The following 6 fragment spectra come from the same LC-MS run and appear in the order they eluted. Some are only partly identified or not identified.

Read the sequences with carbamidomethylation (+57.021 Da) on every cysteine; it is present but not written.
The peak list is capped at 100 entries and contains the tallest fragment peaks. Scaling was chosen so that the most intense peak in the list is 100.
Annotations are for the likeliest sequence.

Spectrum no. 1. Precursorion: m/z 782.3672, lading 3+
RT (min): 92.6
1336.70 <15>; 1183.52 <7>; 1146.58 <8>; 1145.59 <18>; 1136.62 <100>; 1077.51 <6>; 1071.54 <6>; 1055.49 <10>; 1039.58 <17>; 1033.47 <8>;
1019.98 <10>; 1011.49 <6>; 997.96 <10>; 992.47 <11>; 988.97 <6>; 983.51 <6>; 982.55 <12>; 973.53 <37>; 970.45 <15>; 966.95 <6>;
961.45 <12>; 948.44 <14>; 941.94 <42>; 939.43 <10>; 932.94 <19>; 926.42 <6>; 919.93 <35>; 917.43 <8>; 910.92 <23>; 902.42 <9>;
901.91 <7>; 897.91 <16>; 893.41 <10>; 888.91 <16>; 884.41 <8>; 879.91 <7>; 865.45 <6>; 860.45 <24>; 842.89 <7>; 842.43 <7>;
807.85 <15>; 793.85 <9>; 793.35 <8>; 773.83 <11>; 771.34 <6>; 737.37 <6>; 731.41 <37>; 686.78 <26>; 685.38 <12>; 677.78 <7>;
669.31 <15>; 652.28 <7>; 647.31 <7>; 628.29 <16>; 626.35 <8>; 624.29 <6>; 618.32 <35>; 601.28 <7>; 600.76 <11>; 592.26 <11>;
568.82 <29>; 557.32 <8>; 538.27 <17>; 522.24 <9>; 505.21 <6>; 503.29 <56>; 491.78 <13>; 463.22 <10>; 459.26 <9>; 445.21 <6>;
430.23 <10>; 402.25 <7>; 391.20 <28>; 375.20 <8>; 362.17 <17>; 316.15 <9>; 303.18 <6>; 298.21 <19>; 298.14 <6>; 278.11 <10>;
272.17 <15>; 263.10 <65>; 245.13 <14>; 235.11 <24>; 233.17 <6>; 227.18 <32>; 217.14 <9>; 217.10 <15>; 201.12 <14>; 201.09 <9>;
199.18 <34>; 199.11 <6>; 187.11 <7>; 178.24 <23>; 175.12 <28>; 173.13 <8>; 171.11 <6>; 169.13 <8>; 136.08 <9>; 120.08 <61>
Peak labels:
- 175.12: y1 +R
- 303.18: y2 +Q
- 402.25: y3 +V
- 503.29: y4 +T
- 618.32: y5 +D
- 731.41: y6 +I
- 860.45: y7 +E
- 973.53: y8 +L
- 1183.52: y10 +GD(ca)
- 793.35: y14(2+)
- 842.89: y15(2+) +V
- 893.41: y16(2+) +T
- 941.94: y17(2+) +P
- 992.47: y18(2+) +T
- 263.10: b2 +FD
- 362.17: b3 +V
- 463.22: b4 +T
- 842.43: y7-H2O
- 884.41: y16-H2O(2+)
- 932.94: y17-H2O(2+)
- 445.21: b4-H2O
- 235.11: a2
- 298.14: internal DVT-H2O
- 316.15: internal DVT
- 120.08: Imm-F
- 793.85: y14(2+) M+1
Proposed peptides:
* FDVTPTVTVSDGDLEIDTVQR and a calcium ion in place of two protons (+37.947 Da), position not fixed by the fragments	very likely
Protein's organism: Moorella thermoacetica

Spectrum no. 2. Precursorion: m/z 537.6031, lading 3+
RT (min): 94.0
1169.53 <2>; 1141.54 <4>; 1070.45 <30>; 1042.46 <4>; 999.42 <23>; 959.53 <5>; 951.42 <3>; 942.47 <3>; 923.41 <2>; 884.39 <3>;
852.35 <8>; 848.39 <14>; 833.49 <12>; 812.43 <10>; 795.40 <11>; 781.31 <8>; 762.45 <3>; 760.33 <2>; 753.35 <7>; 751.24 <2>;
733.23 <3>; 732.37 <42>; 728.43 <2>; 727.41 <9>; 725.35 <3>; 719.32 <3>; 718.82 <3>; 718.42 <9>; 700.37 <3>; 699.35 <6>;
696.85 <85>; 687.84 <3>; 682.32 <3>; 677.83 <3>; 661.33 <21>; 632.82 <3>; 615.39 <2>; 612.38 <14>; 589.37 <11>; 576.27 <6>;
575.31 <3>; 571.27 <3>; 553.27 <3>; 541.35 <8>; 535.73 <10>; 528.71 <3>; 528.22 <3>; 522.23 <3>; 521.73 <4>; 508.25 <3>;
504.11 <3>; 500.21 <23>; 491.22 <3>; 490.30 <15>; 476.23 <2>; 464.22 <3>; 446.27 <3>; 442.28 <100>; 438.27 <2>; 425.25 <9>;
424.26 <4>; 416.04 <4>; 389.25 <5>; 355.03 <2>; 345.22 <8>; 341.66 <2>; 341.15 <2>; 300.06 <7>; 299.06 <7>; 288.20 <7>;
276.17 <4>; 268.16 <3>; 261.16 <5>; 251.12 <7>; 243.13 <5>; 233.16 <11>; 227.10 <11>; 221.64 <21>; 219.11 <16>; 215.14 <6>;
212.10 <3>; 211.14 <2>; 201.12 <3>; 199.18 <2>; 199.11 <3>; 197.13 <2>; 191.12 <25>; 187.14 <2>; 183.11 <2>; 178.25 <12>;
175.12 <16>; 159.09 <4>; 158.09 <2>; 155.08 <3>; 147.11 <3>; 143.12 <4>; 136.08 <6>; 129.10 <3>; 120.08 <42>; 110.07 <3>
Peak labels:
- 175.12: y1 +R
- 288.20: y2 +I
- 345.22: y3 +G
- 442.28: y4 +P
- 221.64: y4(2+)
- 541.35: y5 +V
- 612.38: y6 +A
- 727.41: y7 +D
- 576.27: y11(2+)
- 632.82: y12(2+) +L
- 661.33: y13(2+) +G
- 696.85: y14(2+) +A
- 732.37: y15(2+) +A
- 219.11: b2 +FA
- 682.32: b7
- 884.39: b9 +AM
- 999.42: b10 +D
- 1070.45: b11 +A
- 1169.53: b12 +V
- 158.09: y1-NH3
- 425.25: y4-NH3
- 687.84: y14-H2O(2+)
- 191.12: a2
- 1141.54: a12
- 155.08: internal PG
- 197.13: internal VP
- 268.16: internal AVP
- 120.08: Imm-F
Proposed peptides:
* FAAGLAEAMDAVPGIR plus a sodium ion in place of a proton (+21.982 Da), site not determined	very likely
Protein's organism: Moorella thermoacetica

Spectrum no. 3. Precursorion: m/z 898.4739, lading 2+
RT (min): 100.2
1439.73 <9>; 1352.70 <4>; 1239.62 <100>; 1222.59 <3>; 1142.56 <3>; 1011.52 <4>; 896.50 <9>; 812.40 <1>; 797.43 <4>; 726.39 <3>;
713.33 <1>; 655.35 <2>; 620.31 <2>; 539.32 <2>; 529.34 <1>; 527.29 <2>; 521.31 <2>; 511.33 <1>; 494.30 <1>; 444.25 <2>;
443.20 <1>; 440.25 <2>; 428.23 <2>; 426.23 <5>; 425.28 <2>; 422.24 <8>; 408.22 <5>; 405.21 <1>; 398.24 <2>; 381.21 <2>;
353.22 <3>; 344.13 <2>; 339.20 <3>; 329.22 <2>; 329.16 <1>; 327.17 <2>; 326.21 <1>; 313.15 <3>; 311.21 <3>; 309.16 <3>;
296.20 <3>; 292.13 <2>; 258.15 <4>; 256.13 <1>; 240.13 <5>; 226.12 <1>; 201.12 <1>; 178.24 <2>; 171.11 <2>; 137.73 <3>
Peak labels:
- 329.16: y3 +N(-nh3)GR
- 428.23: y4 +V
- 527.29: y5 +V
- 655.35: y6 +Q
- 726.39: y7 +A
- 797.43: y8 +A
- 896.50: y9 +V
- 1011.52: y10 +D
- 1142.56: y11 +M
- 1239.62: y12 +P
- 620.31: y12(2+)
- 1352.70: y13 +I
- 1439.73: y14 +S
- 171.11: b2 +LG
- 258.15: b3 +S
- 444.25: b5 +VS
- 1222.59: y12-NH3
- 240.13: b3-H2O
- 339.20: b4-H2O
- 426.23: b5-H2O
- 539.32: b6-H2O
- 201.12: internal SI
- 344.13: internal PMD
- 398.24: internal AQVV
- 443.20: internal PMDV
Proposed peptides:
* LGSVSIPMDVAAQVVN(-nh3)GR	likely

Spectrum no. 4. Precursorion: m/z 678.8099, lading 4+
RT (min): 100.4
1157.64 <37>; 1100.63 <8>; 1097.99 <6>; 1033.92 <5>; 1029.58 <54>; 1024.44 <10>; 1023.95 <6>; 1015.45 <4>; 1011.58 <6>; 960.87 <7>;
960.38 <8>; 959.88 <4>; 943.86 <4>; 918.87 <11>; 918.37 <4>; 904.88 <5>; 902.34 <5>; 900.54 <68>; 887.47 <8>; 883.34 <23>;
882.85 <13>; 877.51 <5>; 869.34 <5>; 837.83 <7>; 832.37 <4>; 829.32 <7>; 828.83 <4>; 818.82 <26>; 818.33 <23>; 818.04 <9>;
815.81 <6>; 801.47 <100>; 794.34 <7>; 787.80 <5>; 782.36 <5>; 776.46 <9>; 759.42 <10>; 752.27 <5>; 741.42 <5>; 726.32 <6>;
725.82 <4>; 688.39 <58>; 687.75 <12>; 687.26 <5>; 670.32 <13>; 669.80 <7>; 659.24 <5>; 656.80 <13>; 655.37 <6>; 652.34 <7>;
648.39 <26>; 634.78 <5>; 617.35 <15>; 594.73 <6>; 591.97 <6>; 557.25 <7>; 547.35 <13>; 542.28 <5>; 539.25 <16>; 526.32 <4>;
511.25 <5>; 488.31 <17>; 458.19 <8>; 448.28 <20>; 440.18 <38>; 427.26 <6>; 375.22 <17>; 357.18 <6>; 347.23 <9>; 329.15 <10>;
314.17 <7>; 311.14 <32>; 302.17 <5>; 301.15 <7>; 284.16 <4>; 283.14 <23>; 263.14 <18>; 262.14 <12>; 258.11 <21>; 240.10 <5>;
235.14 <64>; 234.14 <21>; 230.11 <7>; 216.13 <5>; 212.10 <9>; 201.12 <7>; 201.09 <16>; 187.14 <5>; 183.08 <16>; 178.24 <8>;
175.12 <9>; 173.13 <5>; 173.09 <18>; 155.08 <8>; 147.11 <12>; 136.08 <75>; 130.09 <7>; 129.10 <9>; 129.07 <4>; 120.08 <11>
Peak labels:
- 147.11: y1 +K
- 234.14: y2 +S
- 347.23: y3 +I
- 448.28: y4 +T
- 547.35: y5 +V
- 648.39: y6 +T
- 776.46: y7 +Q
- 877.51: y8 +T
- 725.82: y13(2+)
- 832.37: y15(2+) +NV
- 1023.95: y18(2+) +GYY
- 263.14: b2 +YV
- 129.10: y1-H2O
- 130.09: y1-NH3
- 216.13: y2-H2O
- 759.42: y7-NH3
- 1015.45: y18-NH3(2+)
- 235.14: a2
- 283.14: internal ATQ-H2O
- 284.16: internal TVT-H2O
- 301.15: internal ATQ
- 302.17: internal TVT
- 120.08: Imm-F
- 136.08: Imm-Y
- 726.32: y13(2+) M+1
Proposed peptides:
* YVANAFGYYNVGYDEATQTVTISK with a calcium ion in place of two protons (+37.947 Da); the site is not settled	very likely
Protein's organism: Moorella thermoacetica

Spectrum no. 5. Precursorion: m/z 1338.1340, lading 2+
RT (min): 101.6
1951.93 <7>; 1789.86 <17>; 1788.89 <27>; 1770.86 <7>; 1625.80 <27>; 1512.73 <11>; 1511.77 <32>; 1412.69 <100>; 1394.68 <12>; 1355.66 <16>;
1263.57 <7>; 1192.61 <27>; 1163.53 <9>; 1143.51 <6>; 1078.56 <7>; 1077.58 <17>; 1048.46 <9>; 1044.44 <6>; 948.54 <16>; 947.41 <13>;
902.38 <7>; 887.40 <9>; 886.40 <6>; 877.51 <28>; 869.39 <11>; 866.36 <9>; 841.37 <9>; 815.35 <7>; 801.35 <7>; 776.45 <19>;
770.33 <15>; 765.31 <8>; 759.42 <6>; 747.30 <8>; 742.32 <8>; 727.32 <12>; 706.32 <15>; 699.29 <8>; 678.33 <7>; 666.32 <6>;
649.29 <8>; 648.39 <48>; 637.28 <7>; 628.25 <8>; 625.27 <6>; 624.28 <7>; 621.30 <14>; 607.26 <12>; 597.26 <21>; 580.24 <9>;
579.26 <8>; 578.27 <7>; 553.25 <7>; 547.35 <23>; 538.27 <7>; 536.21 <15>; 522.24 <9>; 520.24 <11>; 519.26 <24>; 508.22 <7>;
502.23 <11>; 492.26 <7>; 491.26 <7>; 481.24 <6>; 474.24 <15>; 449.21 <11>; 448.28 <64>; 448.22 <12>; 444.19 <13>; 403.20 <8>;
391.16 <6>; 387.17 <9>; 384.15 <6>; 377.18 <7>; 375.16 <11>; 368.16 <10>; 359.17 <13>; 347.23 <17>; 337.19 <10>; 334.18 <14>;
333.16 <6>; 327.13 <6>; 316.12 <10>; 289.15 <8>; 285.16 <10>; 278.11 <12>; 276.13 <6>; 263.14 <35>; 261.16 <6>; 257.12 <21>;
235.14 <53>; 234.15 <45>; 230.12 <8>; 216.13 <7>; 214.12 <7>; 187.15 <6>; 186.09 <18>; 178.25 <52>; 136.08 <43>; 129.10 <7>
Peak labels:
- 234.15: y2 +SK
- 347.23: y3 +I
- 448.28: y4 +T
- 547.35: y5 +V
- 648.39: y6 +T
- 776.45: y7 +Q
- 877.51: y8 +T
- 948.54: y9 +A
- 1077.58: y10 +E
- 1192.61: y11 +D
- 1355.66: y12 +Y
- 678.33: y12(2+)
- 1412.69: y13 +G
- 1511.77: y14 +V
- 1625.80: y15 +N
- 1788.89: y16 +Y
- 1951.93: y17 +Y
- 263.14: b2 +YV
- 334.18: b3 +A
- 449.21: b4 +N(deam)
- 520.24: b5 +A
- 887.40: b8 +FGY
- 1263.57: b11 +YNV
- 129.10: y1-H2O
- 216.13: y2-H2O
- 759.42: y7-NH3
- 1394.68: y13-H2O
- 1770.86: y16-H2O
- 502.23: b5-H2O
- 649.29: b6-H2O
- 706.32: b7-H2O
- 869.39: b8-H2O
- 235.14: a2
- 214.12: internal NV
- 230.12: internal TQ
- 276.13: internal AFG
- 278.11: internal YN
- 316.12: internal DEA
- 327.13: internal YY
- 368.16: internal FGY
- 377.18: internal YNV
- 391.16: internal N(deam)AFG
- 136.08: Imm-Y
Proposed peptides:
* YVAN(deam)AFGYYNVGYDEATQTVTISK	toss-up
* YVANAFGYYNVGYDEATQTVTISK selected as M+1	long shot
The extra dalton could be deamidation or an isotope peak.
Protein's organism: Moorella thermoacetica

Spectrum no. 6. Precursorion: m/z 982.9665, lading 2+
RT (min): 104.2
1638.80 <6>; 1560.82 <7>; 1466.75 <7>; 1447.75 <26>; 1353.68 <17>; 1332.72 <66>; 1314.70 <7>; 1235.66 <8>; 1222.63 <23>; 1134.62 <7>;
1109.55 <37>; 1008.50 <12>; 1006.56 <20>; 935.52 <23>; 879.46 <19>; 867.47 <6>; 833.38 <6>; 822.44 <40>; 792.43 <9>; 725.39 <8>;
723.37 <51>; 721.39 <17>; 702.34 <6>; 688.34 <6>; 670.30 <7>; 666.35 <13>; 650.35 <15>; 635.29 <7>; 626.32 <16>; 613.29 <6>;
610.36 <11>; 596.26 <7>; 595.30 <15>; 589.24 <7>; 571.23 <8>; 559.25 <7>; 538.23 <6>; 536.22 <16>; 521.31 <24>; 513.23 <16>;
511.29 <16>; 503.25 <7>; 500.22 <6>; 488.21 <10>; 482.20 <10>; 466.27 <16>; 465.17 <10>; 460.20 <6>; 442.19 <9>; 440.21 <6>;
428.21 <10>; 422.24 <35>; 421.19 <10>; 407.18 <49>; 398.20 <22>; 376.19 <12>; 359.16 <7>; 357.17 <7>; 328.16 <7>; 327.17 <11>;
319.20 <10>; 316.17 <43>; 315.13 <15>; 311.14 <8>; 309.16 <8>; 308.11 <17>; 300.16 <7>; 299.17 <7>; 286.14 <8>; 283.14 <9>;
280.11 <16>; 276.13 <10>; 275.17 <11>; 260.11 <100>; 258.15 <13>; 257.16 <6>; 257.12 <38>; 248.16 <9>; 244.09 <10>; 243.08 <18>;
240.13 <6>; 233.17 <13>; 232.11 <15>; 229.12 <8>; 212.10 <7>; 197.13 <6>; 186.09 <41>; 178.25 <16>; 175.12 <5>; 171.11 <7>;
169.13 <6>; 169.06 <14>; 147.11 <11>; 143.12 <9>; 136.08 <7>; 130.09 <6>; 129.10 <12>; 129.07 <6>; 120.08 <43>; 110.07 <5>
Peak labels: -
Proposed peptides: unidentified

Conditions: Material from Moorella thermoacetica ATCC 39073 was analysed. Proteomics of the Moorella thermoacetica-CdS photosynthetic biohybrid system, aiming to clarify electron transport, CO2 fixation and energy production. Experimental condition: strain: ATCC 39073. Digest: trypsin. MS/MS on Orbitrap Fusion Lumos, fragmentation by HCD.